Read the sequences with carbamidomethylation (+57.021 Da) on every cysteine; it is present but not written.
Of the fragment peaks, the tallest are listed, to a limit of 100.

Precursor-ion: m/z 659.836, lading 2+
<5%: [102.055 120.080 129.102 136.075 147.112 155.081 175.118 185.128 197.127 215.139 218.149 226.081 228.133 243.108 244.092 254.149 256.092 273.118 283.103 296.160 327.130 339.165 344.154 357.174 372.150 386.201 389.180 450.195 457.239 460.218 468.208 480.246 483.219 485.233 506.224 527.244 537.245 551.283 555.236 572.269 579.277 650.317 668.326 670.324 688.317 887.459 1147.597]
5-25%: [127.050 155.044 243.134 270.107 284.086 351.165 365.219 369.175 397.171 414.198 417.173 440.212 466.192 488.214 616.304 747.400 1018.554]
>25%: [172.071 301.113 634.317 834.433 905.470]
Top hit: GNELASLPGDFAK (near certain)
PTMs: none; Matched intensity: 83%; Order not fixed by the main ion series: G1-N2, P8-G9
Fragment ions: 102.055 E immonium; 120.080 F immonium; 129.102 y1-H2O; 147.112 y1; 155.044 b2-NH3; 155.081 int(PG); 172.071 b2; 185.128 int(LA); 215.139 int(EL-CO); 218.149 y2; 226.081 int(NE-H2O); 243.134 int(EL); 244.092 int(NE); 270.107 int(PGD); 273.118 a3; 283.103 b3-H2O; 284.086 b3-NH3; 301.113 b3; 339.165 int(NEL-H2O); 357.174 int(NEL); 365.219 y3; 386.201 a4; 397.171 b4-NH3; 414.198 b4; 417.173 int(PGDF); 457.239 a5; 468.208 b5-NH3; 480.246 y4; 485.233 b5; 488.214 int(PGDFA); 555.236 b6-NH3; 572.269 b6; 616.304 y6-H2O; 634.317 y6; 668.326 b7-NH3; 747.400 y7; 834.433 y8; 887.459 y9-H2O; 905.470 y9; 1018.554 y10; 1147.597 y11

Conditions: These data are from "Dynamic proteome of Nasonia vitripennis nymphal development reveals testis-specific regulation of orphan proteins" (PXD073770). The sample comes from Nasonia vitripennis. Enzyme: trypsin. The spectra were recorded on Q Exactive HF.